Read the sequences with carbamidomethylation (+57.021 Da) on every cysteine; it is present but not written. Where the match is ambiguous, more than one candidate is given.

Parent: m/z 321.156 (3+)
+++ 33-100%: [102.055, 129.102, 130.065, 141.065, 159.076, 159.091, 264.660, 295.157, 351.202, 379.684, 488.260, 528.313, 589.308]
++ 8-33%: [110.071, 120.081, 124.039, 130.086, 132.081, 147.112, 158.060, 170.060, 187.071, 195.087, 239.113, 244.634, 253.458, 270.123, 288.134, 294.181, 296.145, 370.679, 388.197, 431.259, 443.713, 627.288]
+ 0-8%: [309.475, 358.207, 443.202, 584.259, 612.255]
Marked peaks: imm. E 102.055 | imm. H 110.071 | imm. F 120.081 | y1-H2O 129.102 | y1-NH3 130.086 | y1 147.112 | a2 159.076 | imm. W 159.091 | b2 187.071 | internal HG 195.087 | internal TH 239.113 | y4^2 244.634 | internal WT-H2O 270.123 | internal WT 288.134 | y2 294.181 | y5^2 295.157 | y3 351.202 | y6-NH3^2 379.684 | y6^2 388.197 | internal THGF 443.202 | y7-H2O^2 443.713 | y4 488.260 | y5 589.308
Candidates:
1) GEWTHGFK (0.99)
Modified residues: none; Share of listed intensity explained: 68%; Neutral mass: 960.446 Da; Residues the ladder does not order: G1-E2

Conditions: The sample under study is from Homo sapiens. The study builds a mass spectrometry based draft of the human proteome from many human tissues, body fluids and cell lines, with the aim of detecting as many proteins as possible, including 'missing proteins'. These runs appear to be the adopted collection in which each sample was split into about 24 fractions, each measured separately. The peptides come from proteins digested with trypsin. Fragmentation was carried out by HCD.